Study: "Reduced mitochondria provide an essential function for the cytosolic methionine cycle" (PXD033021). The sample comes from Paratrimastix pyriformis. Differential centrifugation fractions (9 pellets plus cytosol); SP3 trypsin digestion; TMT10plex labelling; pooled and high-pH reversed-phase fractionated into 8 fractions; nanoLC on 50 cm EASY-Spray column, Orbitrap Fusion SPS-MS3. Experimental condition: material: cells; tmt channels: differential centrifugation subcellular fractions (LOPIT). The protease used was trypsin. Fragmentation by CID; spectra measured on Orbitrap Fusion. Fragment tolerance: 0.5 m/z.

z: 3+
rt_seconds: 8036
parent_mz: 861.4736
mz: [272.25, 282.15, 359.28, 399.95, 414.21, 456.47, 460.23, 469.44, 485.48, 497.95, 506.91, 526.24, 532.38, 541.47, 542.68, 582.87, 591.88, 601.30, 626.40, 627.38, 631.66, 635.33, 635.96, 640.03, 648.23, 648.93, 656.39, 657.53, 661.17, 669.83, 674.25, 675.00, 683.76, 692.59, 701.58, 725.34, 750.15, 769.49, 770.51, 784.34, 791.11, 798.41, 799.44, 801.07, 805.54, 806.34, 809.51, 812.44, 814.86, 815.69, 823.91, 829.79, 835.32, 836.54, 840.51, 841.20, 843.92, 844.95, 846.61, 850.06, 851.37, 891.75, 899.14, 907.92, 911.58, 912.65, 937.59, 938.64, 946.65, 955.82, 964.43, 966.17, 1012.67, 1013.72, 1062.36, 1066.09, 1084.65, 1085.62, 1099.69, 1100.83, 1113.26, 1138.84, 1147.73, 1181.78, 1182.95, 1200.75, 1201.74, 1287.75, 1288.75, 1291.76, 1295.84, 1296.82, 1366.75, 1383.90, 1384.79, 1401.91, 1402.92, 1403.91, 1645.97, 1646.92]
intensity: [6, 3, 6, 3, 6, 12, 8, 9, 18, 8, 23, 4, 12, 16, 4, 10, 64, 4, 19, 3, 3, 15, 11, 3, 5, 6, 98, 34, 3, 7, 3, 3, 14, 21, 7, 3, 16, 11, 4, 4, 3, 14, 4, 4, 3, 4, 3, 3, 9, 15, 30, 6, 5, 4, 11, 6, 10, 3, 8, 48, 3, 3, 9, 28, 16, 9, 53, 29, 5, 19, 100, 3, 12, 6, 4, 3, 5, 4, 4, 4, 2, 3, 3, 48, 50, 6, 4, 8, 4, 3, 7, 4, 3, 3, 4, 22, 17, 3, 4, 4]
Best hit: [+229.1629]-AIAPSEITSTSNPFPALPVTSPR 0.99
Modifications: a TMT 6/10/11-plex tag on the N-terminus
Calculated mass: 2581.3955 Da
Error: +1.4 ppm
Matched intensity: 61%
Backbone bonds with an ion: 17 of 22
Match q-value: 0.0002
From protein: Nucleolar RNA-associated family protein (PAPYR_12486, A0ABQ8U1U5)
Order not fixed by the main ion series: A1-I2, P4-E6, P18-V19, P22-R23
Matched peaks: 272.25 is y2 +PR | 359.28 is y3 +S | 460.23 is y4 +T | 656.39 is y6 +PV | 769.49 is y7 +L | 840.51 is y8 +A | 937.59 is y9 +P | 469.44 is y9(2+) | 1084.65 is y10 +F | 1181.78 is y11 +P | 1295.84 is y12 +N | 414.21 is b2 +[+229.1629]-AI | 485.48 is b3 +A | 798.41 is b6 +PSE | 911.58 is b7 +I | 456.47 is b7(2+) | 506.91 is b8(2+) +T | 1099.69 is b9 +S | 1200.75 is b10 +T | 1287.75 is b11 +S | 1401.91 is b12 +N | 701.58 is b12(2+) | 750.15 is b13(2+) +P | 1645.97 is b14 +F | 823.91 is b14(2+) | 907.92 is b16(2+) +PA | 964.43 is b17(2+) +L | 1062.36 is b19(2+) +PV | 635.33 is b11-H2O(2+) | 541.47 is y5-H2O or b9-H2O(2+) | 1012.67 is b8 or b18(2+) | 657.53 is y6 13C | 770.51 is y7 13C | 799.44 is b6 13C | 912.65 is b7 13C | 938.64 is y9 13C | 1085.62 is y10 13C | 1201.74 is b10 13C | 1288.75 is b11 13C | 1296.82 is y12 13C | 1402.92 is b12 13C | 1646.92 is b14 13C